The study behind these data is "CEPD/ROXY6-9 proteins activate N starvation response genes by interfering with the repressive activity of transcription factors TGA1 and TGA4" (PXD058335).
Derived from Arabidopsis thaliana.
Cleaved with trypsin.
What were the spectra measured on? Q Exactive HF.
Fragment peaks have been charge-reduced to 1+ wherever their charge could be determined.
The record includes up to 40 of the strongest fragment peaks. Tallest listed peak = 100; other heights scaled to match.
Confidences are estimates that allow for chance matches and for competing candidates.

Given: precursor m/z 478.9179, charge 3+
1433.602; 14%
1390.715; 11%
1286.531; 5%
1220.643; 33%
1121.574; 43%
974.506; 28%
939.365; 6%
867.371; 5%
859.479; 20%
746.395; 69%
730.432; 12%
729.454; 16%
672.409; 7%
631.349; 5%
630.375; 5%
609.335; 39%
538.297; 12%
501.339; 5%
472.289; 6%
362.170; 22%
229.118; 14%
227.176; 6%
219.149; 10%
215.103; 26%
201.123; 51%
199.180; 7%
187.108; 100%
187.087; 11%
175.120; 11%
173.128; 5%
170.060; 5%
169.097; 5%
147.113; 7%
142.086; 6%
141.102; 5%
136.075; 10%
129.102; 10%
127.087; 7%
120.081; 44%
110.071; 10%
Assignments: y1 +R at 175.120; y4 +SYL at 538.297; y5 +A at 609.335; y6 +H at 746.395; y7 +I at 859.479; y8 +D at 974.506; y9 +F at 1121.574; y10 +V at 1220.643; b2 +DV at 215.103; a2 at 187.108; internal-DI-CO at 201.123; internal-DI at 229.118; internal-VFD at 362.170; imm H at 110.071; imm F at 120.081; imm Y at 136.075
Likeliest peptide: DVVFDIHASYLR
Confidence in the match: 0.99
Mods: none
Chemical formula: C66H99N17O19
Precursor mass error: +1.1 ppm
Explained intensity: 75%
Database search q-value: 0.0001
Precursor neutral mass: 1433.732 Da
Order not fixed by the main ion series: D1-V2, S9-L11